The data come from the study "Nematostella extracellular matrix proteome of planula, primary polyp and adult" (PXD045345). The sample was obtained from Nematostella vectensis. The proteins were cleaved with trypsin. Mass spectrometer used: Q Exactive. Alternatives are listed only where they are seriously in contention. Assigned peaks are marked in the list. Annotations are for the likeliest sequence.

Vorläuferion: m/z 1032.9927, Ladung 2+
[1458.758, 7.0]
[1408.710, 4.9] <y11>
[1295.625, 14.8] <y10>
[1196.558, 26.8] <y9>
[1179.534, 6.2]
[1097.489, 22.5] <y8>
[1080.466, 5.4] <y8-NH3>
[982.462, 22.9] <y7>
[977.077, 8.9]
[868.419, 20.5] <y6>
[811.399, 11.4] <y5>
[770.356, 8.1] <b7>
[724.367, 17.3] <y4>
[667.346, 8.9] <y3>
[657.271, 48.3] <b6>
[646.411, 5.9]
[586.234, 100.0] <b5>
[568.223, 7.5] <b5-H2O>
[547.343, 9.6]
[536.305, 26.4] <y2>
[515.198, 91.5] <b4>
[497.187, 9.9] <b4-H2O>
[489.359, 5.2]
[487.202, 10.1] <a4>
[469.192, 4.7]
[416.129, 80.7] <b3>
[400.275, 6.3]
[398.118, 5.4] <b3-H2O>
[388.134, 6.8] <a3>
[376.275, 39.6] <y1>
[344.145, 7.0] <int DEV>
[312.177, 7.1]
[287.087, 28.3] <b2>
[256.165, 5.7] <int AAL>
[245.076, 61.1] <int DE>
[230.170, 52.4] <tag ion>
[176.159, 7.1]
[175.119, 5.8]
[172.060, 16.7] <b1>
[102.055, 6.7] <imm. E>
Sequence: [+42.0106]-EDEVAALVVDNGSGMC[+57.0215]K[+229.1629]
Confidence: 0.99
Mods: acetylation on the N-terminus, carbamidomethylation on C16 and a TMT 6/10/11-plex tag on K17
Intensity explained: 91%
Bonds covered: 16 of 16
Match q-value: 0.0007
Measured neutral mass: 2063.971 Da
Order not fixed by the main ion series: none